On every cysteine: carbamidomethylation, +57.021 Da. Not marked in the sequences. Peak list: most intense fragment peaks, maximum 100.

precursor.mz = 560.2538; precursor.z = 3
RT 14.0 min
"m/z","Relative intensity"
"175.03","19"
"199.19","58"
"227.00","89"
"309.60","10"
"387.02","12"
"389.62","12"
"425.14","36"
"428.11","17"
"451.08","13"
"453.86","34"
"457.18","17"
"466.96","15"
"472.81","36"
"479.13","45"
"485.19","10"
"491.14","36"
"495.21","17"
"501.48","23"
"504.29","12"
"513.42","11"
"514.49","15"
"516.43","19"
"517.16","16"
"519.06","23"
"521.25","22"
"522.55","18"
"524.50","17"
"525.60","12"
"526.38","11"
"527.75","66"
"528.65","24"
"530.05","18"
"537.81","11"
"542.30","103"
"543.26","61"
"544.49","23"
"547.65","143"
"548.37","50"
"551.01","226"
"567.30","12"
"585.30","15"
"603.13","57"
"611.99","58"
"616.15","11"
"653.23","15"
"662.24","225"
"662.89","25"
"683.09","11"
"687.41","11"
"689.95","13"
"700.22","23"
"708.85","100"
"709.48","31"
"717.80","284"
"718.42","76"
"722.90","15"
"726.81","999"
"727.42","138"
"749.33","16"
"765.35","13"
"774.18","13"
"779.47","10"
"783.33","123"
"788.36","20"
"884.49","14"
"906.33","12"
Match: LLETQSTGACHSSCK
Certainty: 99%
Mods: only the fixed ones
Elemental formula: C66H111N21O26S2
Calculated monoisotopic mass: 1677.7451 Da
Error: -3.3 ppm
Intensity explained: 55%
From protein: Voltage-dependent T-type calcium channel subunit alpha (Cacna1g, Q5SUF7)
Organism: Mus musculus
Residues the ladder does not order: S6-T7, A9-K15
Peak annotations: 425.14 [y7^2], 453.86 [y8^2], 547.65 [y10^2], 611.99 [y11^2], 662.24 [y12^2], 726.81 [y13^2], 783.33 [y14^2], 227.00 [b2], 717.80 [y13-H2O^2], 199.19 [a2]

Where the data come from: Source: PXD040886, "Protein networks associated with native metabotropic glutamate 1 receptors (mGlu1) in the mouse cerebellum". The biological source of the sample is Mus musculus. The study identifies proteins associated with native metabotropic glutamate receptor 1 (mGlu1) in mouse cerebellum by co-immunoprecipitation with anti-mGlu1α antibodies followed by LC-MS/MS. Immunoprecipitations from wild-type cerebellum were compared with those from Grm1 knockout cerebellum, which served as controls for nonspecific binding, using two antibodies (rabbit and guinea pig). The protein sample was treated with trypsin for digestion. Spectra from LTQ Orbitrap, fragmentation method CID. Fragment m/z values are accurate only to about 0.5.